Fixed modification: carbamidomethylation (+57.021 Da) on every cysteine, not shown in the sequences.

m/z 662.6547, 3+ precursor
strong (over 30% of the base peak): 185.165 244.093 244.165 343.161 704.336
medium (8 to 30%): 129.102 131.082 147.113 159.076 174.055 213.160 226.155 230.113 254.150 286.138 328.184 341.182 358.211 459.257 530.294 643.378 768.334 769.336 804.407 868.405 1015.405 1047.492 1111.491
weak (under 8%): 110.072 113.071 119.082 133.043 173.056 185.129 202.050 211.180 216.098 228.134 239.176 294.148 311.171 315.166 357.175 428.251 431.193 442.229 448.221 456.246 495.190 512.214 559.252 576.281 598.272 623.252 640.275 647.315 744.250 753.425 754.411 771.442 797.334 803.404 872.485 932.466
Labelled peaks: {"y1 +K": 147.11, "y2 +P": 244.17, "y3 +N": 358.21, "y4 +T": 459.26, "y5 +A": 530.29, "y6 +I": 643.38, "y7 +Q": 771.44, "y8 +T": 872.49, "b2 +GT": 159.08, "b8": 797.33, "b9 +W(diox)": 1015.41, "y1-H2O": 129.10, "y2-H2O": 226.16, "y3-NH3": 341.18, "y4-NH3": 442.23, "y7-H2O": 753.43, "y7-NH3": 754.41, "b3-H2O": 254.15, "a2": 131.08, "a8": 769.34, "imm H": 110.07, "imm C(cam)": 133.04}
Putative peptide: GTLCGHNGW(diox)VTQIATNPK
How sure: 90%
Mods: dioxidation on W9; Explained intensity: 35%; Bonds covered: 11 of 17; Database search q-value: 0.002; Protein: Small ribosomal subunit protein RACK1 (LOC118272196, A0A2H1WAA4); Species: Spodoptera frugiperda

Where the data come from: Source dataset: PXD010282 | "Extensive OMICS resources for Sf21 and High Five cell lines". Species listed for the study: Spodoptera frugiperda and Trichoplusia ni. Protein cleavage by trypsin. Charge deconvolution was applied to those fragments whose charge was readable.